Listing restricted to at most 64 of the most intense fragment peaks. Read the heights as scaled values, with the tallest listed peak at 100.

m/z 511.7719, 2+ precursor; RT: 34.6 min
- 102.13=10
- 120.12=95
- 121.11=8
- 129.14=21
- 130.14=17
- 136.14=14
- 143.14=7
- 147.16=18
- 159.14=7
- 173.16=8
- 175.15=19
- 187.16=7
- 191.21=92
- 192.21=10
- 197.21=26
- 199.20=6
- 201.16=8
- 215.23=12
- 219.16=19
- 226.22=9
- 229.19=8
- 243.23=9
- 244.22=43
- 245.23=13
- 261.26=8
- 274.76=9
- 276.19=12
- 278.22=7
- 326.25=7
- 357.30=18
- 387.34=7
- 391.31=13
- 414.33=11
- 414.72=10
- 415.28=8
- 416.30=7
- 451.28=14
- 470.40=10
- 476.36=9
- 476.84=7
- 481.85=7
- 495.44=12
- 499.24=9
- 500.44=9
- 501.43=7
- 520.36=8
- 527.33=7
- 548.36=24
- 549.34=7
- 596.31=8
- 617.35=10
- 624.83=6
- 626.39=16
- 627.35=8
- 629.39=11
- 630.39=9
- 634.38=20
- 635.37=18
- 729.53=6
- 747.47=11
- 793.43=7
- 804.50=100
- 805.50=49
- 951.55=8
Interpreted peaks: {"120.12": "imm(F)", "129.14": "y1-H2O", "147.16": "y1", "191.21": "a2", "201.16": "b2-H2O", "219.16": "b2", "276.19": "b3", "278.22": "y2", "391.31": "y3", "476.36": "y8++", "520.36": "y4", "617.35": "y5-NH3", "634.38": "y5", "729.53": "y6-H2O", "747.47": "y6", "804.50": "y7", "805.50": "y7 isotope", "951.55": "y8"}
Best hit: AFGLNELMK, 0.99
Chemical formula: C46H75N11O13S
Precursor mass error: +2.5 ppm
Bonds covered: 8 of 8
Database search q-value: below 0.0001
Protein: Pyridoxamine 5'-phosphate oxidase-related FMN-binding (Nmar_1106, A9A4M4)
Precursor neutral mass: 1021.529 Da
Residues whose order the peaks leave open: none

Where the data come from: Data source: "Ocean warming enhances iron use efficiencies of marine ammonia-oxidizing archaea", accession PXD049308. Origin (species): Nitrosopumilus maritimus SCM1. Sample details: strain: SCM1; material: whole cells; medium: trace metal clean medium with 1 mM ammonia. The sample was digested using trypsin. Note that the instrument was Orbitrap Fusion. MS2 resolution: low (0.5 m/z tolerance).